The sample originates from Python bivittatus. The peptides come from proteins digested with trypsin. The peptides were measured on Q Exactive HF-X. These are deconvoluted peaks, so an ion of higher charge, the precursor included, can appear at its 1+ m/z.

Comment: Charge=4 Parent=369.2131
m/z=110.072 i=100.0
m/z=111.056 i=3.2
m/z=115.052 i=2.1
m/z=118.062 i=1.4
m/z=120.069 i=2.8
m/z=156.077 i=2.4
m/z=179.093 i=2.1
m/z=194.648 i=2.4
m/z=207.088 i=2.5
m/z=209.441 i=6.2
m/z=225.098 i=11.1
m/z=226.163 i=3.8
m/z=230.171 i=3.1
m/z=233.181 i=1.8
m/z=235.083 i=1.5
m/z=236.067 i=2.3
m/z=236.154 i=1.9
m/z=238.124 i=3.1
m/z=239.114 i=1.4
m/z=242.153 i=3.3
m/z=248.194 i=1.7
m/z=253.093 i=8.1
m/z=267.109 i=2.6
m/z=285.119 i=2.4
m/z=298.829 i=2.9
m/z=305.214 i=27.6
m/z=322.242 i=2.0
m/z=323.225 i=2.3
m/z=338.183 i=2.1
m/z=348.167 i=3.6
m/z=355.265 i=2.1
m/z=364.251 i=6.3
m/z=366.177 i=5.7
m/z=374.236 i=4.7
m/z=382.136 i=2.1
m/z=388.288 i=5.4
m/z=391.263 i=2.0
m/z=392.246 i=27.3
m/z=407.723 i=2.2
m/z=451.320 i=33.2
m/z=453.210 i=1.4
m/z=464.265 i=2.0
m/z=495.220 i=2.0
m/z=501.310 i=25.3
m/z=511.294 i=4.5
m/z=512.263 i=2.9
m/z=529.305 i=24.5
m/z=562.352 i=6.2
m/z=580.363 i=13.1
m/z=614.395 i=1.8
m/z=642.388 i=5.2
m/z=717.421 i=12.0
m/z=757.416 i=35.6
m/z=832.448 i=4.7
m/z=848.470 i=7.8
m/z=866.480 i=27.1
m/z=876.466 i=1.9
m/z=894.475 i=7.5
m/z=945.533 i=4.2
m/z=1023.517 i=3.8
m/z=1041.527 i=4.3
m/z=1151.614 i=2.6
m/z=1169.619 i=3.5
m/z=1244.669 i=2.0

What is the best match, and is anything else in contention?
[+304.2071]-SHLN[+0.9840]HEK[+304.2071]
Assignment confidence: very strong

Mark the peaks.
110.072 [immonium H] | 225.098 [internal-N[+0.9840]H-CO] | 226.163 [y1 2+] | 239.114 [internal-HE-CO] | 253.093 [internal-N[+0.9840]H] | 267.109 [internal-HE] | 298.829 [b5 3+] | 305.214 [cleaved tag] | 364.251 [a1] | 366.177 [internal-HLN[+0.9840]] | 382.136 [internal-N[+0.9840]HE] | 392.246 [b1] | 407.723 [y4-H2O 2+] | 451.320 [y1] | 464.265 [y5-H2O 2+] | 495.220 [internal-LN[+0.9840]HE] | 501.310 [a2] | 511.294 [b2-H2O] | 512.263 [b6 2+] | 529.305 [b2] | 562.352 [y2-H2O] | 580.363 [y2] | 614.395 [a3] | 642.388 [b3] | 717.421 [y3] | 757.416 [b4] | 832.448 [y4] | 866.480 [a5] | 876.466 [b5-H2O] | 894.475 [b5] | 945.533 [y5] | 1023.517 [b6]

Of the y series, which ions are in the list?
y1, y2, y3, y4 and y5.

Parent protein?
NADP-dependent malic enzyme, mitochondrial-like (LOC103054707, A0A9F2RE26), residues 31 to 37.